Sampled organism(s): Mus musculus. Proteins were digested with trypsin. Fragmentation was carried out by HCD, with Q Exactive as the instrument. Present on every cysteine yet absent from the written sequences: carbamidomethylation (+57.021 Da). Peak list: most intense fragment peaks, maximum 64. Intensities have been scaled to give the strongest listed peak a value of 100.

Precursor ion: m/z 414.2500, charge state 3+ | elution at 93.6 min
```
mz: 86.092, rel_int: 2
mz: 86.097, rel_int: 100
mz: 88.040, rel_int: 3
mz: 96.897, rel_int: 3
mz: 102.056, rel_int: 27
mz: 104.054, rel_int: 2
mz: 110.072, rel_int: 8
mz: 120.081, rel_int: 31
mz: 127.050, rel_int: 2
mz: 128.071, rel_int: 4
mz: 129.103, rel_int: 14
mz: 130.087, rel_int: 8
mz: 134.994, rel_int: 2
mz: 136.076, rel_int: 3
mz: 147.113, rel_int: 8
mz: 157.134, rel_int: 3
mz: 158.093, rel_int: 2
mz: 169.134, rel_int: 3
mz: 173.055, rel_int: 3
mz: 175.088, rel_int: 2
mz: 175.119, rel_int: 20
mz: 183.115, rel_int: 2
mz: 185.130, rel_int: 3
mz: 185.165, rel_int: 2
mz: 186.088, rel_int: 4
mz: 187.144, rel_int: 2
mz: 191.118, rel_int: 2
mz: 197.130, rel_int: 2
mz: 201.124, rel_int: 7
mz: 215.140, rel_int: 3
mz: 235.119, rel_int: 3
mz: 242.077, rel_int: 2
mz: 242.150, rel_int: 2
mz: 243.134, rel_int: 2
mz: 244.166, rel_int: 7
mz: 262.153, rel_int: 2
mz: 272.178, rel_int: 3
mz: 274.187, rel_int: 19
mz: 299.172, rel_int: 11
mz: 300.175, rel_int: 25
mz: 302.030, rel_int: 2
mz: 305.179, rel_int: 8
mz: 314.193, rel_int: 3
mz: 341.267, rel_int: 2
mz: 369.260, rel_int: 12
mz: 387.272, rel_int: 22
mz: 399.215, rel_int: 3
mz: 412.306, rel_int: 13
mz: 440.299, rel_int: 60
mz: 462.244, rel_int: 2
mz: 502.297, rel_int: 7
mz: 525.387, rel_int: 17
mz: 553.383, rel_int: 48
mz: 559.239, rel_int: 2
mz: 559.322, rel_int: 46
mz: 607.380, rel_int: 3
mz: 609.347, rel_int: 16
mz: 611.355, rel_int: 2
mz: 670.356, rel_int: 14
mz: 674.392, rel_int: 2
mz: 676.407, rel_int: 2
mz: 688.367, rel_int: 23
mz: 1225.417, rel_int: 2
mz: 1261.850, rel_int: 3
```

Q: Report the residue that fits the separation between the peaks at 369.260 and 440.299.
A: Subtraction gives 71.039, which matches the residue mass of alanine (A) (71.037).

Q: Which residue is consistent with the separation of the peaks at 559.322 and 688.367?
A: A difference of 129.045 is observed; it matches glutamate (E), residue mass 129.043.

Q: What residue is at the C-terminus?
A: Residue: arginine (R).

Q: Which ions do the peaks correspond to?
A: 175.119 = y(1), 274.187 = y(2), 387.272 = y(3), 502.297 = y(4), 559.322 = y(5), 688.367 = y(6), 369.260 = b(3), 440.299 = b(4), 553.383 = b(5), 158.093 = y(1)-NH3, 670.356 = y(6)-H2O, 341.267 = a(3), 412.306 = a(4), 525.387 = a(5), 157.134 = internal IA-CO, 173.055 = internal GD, 185.130 = internal IA, 215.140 = internal LE-CO, 243.134 = internal LE, 86.097 = imm. L/I, 88.040 = imm. D, 102.056 = imm. E

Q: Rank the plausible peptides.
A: RVIALEGDIVR 99%

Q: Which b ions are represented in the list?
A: b3, b4 and b5.